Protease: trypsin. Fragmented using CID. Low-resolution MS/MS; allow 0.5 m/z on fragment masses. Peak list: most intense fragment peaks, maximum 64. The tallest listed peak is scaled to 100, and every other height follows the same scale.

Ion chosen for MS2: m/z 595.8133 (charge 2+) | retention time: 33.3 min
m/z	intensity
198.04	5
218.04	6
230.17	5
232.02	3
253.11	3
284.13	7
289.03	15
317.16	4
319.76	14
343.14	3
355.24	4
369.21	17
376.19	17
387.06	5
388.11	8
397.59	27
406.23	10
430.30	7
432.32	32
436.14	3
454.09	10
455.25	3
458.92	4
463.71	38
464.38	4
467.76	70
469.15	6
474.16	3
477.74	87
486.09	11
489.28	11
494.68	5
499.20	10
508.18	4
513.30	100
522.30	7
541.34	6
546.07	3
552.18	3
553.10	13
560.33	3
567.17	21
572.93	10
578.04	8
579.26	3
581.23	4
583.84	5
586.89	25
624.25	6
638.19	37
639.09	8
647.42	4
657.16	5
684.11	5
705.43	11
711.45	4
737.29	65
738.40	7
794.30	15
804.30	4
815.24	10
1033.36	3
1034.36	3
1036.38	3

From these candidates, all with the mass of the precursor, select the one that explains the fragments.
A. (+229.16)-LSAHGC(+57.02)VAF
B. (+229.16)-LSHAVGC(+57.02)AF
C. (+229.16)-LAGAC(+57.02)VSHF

Candidate B: (+229.16)-LSHAVGC(+57.02)AF. Ion types: b and y; matched: 7 for A, 14 for B and 3 for C.

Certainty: 0.99
Peak annotations: b4²⁺ at 319.76, b1 at 343.14, b5²⁺ at 369.21, b6²⁺ at 397.59, b2 at 430.30, y4 at 454.09, y4 isotope at 455.25, b7²⁺ at 477.74, b8²⁺ at 513.30, y5 at 553.10, b3 at 567.17, precursor-H2O²⁺ at 586.89, y6 at 624.25, b4 at 638.19, b4 isotope at 639.09, b5 at 737.29, b5 isotope at 738.40, b6 at 794.30